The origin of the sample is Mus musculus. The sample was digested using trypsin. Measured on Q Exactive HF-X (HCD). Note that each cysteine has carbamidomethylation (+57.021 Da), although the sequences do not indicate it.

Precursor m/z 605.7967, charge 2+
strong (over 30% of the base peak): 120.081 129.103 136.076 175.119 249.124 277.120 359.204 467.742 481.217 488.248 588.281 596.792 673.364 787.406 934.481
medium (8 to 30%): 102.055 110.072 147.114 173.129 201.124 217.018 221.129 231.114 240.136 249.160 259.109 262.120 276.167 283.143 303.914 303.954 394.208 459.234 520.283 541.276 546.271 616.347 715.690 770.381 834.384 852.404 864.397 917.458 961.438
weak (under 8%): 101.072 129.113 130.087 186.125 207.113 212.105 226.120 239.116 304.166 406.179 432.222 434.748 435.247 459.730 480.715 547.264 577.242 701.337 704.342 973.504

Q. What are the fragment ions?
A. 175.119 (y1 +R); 359.204 (y3 +PS); 488.248 (y4 +E); 616.347 (y5 +K); 673.364 (y6 +G); 787.406 (y7 +N); 394.208 (y7^2+); 934.481 (y8 +F); 467.742 (y8^2+); 541.276 (y9^2+ +F); 277.120 (b2 +EF); 770.381 (y7-NH3); 917.458 (y8-NH3); 459.234 (y8-NH3^2+); 259.109 (b2-H2O); 406.179 (b3-H2O); 577.242 (b5-H2O); 834.384 (b7-H2O); 102.055 (a1); 249.124 (a2); 596.792 (p-H2O^2+); 186.125 (internal-GK); 262.120 (internal-FN); 120.081 (immonium F); 129.113 (immonium R)

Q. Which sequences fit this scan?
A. EFFNGKEPSR
Confidence: 99%

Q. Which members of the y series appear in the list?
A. y1, y3, y4, y5, y6, y7, y8 and y9.

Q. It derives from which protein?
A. Endoplasmic reticulum chaperone BiP (Hspa5, P20029), residues 378 to 387.

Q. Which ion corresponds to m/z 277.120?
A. The peak at m/z 277.120 belongs to b2, i.e. the first 2 residues (EF), charge 1+.

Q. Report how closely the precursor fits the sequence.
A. Against the calculated m/z of 605.7962, the error is +0.8 ppm.